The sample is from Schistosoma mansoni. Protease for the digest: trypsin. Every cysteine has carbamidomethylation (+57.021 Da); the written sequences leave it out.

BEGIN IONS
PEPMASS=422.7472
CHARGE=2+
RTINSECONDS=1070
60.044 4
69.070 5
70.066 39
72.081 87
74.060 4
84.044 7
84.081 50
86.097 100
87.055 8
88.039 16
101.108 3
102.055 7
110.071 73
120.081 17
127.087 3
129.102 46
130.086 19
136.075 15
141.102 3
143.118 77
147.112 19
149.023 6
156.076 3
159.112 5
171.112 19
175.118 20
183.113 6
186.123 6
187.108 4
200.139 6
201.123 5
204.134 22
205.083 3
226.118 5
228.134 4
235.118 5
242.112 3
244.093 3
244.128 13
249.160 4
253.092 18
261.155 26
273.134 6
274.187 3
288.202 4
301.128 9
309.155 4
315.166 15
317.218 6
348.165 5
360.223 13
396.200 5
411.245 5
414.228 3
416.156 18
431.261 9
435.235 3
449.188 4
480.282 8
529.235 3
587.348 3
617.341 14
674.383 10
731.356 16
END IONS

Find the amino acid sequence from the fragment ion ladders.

Precursor neutral mass is 843.480 Da (m/z 422.7472, charge state 2+).

Beginning at water plus a proton (19.018), read the y ions from the C-terminus:
y1 147.112: +128.094 = K
y2 204.134: +57.022 = G
y3 261.155: +57.021 = G
y4 360.223: +99.068 = V
y5 431.261: +71.038 = A
y 587.348: +156.087 = a gap consistent with R, or G + V
y 674.383: +87.035 = S
The last y ion falls 170.10 short of MH+, which corresponds to a gap consistent with A + V, or G + L/I

The b ions, taken from the N-terminus, build up from a proton (1.007):
b2 171.112: +170.105 = a gap consistent with A + V, or G + L/I
b4 315.166: +144.054 = a gap consistent with G + S

b 315.166 plus y 587.348 differs from the neutral mass plus two protons by 57.02 = G
b 315.166 plus y 431.261 differs from the neutral mass plus two protons by 99.07 = V

The steps fix <gap 170.105>SGVAVGGK, where a mass stands for residues that they leave open.

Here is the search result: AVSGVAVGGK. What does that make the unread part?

The gap of 170.105 is AV, calculated 170.106.
Total: 843.481 Da calculated, 843.480 Da from the precursor.

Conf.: 0.99
Marked peaks:
- immonium S, 60.044
- immonium V, 72.081
- immonium K-NH3, 84.081
- immonium K, 101.108
- y1-H2O+, 129.102
- y1-NH3+, 130.086
- a2+, 143.118
- y1+, 147.112
- b2+, 171.112
- y2-H2O+, 186.123
- y2-NH3+, 187.108
- y2+, 204.134
- int GVA, 228.134
- y3-NH3+, 244.128
- y3+, 261.155
- b4+, 315.166
- y4+, 360.223
- y5+, 431.261
- y7+, 587.348
- y8+, 674.383